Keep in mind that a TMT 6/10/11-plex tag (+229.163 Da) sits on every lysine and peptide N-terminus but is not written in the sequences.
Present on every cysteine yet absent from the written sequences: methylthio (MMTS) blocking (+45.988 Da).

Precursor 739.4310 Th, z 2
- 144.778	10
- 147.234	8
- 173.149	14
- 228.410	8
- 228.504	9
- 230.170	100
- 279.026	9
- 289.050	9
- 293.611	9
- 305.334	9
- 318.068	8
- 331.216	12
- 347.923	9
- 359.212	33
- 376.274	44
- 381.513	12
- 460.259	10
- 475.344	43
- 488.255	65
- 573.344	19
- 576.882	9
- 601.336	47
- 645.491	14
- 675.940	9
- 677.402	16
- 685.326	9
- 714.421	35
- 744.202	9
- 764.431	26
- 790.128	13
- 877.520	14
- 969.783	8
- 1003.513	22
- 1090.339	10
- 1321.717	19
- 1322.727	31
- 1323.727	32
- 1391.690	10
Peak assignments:
ion	m/z
whole tag	230.170
a1	331.216
b1	359.212
y1	376.274
a2	460.259
y2	475.344
b2	488.255
a3	573.344
b3	601.336
y4	677.402
b4	714.421
y5	764.431
y6	877.520
b7	1003.513
Rank 1: EEIISSDVK [99%]
Modifications: only the fixed ones | Calculated monoisotopic mass: 1476.8441 Da | Precursor mass error: +2.3 ppm | Matched intensity: 63% | Bonds covered: 7 of 8 | Source protein: Xin actin binding repeat containing 2 (XIRP2, A0A5F9DJ01) | Protein positions: 1507-1515 | Organism: Oryctolagus cuniculus | Precursor neutral mass: 1476.847 Da | Stretches of unproven order: S6-D7

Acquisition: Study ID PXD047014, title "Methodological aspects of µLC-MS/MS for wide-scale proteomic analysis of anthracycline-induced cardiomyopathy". Material from Oryctolagus cuniculus was analysed. Sample details: strain: New Zealand White; material: left ventricular myocardium; tmt channels: daunorubicin-treated and saline control, 3 animals each. Digestion was done with trypsin. Peptides were fragmented with HCD and the spectra were recorded on Q Exactive.